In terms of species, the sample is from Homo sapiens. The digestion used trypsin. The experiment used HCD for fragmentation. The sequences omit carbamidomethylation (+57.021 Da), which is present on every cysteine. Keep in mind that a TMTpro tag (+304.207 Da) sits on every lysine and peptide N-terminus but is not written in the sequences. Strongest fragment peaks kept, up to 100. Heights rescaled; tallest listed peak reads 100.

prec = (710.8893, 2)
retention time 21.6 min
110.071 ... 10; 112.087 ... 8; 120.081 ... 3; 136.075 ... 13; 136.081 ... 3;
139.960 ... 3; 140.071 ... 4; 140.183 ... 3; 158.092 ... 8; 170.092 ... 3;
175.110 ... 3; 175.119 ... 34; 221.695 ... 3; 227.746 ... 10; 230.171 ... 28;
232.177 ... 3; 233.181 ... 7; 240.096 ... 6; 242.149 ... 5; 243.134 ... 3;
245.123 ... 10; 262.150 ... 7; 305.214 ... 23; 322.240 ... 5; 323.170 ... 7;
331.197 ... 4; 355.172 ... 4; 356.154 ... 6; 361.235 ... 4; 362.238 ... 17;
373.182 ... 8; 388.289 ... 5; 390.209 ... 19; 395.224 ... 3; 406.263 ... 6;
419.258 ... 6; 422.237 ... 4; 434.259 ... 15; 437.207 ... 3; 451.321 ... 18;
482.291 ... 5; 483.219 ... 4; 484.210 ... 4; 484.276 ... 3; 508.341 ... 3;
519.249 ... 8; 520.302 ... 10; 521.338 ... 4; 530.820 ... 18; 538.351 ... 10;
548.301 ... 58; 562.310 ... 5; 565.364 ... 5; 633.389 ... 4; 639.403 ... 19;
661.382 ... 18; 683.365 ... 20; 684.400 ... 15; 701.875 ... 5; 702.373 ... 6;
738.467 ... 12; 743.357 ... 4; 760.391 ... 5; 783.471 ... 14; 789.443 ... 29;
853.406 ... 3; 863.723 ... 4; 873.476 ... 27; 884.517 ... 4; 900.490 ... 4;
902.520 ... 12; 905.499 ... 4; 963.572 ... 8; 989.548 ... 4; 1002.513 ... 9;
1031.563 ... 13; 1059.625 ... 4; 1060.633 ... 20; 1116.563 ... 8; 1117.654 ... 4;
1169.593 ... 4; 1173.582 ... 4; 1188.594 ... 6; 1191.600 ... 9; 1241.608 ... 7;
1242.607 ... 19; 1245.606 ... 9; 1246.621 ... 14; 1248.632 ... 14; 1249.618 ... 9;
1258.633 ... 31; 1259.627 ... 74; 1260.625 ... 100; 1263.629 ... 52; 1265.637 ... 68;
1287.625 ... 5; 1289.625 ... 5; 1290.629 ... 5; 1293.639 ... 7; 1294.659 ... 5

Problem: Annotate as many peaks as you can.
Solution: y1+ +R at 175.119; y2+ +S at 262.150; y3+ +Q at 390.209; y4+ +E at 519.249; y6+ +QL at 760.391; y7+ +L at 873.476; y8+ +E at 1002.513; b1+ +N at 419.258; b2+ +E at 548.301; b3+ +L at 661.382; b4+ +Q at 789.443; b5+ +L at 902.520; b6+ +E at 1031.563; y1-NH3+ at 158.092; y2-NH3+ at 245.123; y3-NH3+ at 373.182; y6-NH3+ at 743.357; b5-H2O+ at 884.517; a2+ at 520.302; a3+ at 633.389; prec-H2O++ at 701.875; prec-NH3++ at 702.373; internal-ELQL at 484.276; immonium R-NH3 at 112.087; whole tag at 305.214

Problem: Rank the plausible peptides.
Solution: NELQLEQSR (0.99)
Looks chimeric with: GPPQVTSK/2 at m/z 711.43, with y1+ at 451.321; y2+ at 538.351; b4+ at 684.400; y4+ at 738.467; b5+ at 783.471; y6+ at 963.572; y7+ at 1060.633